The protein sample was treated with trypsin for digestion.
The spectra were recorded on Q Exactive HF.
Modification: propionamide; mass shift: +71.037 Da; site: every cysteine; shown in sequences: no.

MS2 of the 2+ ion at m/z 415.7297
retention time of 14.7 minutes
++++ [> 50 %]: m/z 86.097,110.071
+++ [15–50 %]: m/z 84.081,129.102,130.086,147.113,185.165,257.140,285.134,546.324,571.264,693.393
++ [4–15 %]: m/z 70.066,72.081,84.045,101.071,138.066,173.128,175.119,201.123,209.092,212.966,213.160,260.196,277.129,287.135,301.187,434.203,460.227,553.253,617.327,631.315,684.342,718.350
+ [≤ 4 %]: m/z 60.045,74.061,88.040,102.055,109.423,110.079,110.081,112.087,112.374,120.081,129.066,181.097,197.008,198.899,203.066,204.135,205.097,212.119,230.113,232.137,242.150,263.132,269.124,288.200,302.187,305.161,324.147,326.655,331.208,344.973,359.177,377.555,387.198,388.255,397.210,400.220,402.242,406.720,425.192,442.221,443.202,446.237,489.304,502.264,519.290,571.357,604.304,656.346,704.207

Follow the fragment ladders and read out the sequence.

The neutral mass of the precursor (m/z 415.7297, 2+) is 829.445 Da.

y-ion series, C-terminus onward, starting at 19.018 (water plus a proton):
y1 147.113: +128.095 = K
y2 260.196: +113.083 = L/I
y3 388.255: +128.059 = Q
y4 489.304: +101.049 = T
y5 546.324: +57.020 = G
y6 693.393: +147.069 = F
Final y -> MH+: 137.06 = H

We read the b series from the N-terminus, starting from a proton (1.007):
b2 285.134: +284.127 = a gap, perhaps F + H
b4 443.202: +158.068 = a gap, perhaps A + S, or G + T
b5 571.264: +128.062 = Q
b6 684.342: +113.078 = L/I
Going from the last b ion to the whole peptide (MH+ minus water): 128.10 = K

Answer: the peptide is HFGTQIK, with calculated mass 829.445 Da. The steps do not tell L from I, so the letters chosen there are not shown by the ladders.

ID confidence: 99%
Peak annotations: 74.061 = immonium T; 84.045 = immonium Q-NH3; 84.081 = immonium K-NH3; 86.097 = immonium L/I; 101.071 = immonium Q; 110.071 = immonium H; 120.081 = immonium F; 129.102 = y1-H2O; 130.086 = y1-NH3; 147.113 = y1; 205.097 = FG internal; 230.113 = TQ internal; 242.150 = QI internal; 257.140 = a2; 260.196 = y2; 269.124 = GTQ-H2O internal; 277.129 = b5-H2O²⁺; 285.134 = b2; 287.135 = GTQ internal; 324.147 = b3-H2O; 388.255 = y3; 400.220 = GTQI internal; 406.720 = p-H2O²⁺; 425.192 = b4-H2O; 434.203 = FGTQ internal; 443.202 = b4; 489.304 = y4; 546.324 = y5; 553.253 = b5-H2O; 571.264 = b5; 656.346 = a6; 684.342 = b6; 693.393 = y6
Further peaks fit a co-eluting peptide: LSGQDVGR (2+), giving 175.119 = y1; 201.123 = b2; 331.208 = y3; 446.237 = y4; 631.315 = y6; 718.350 = y7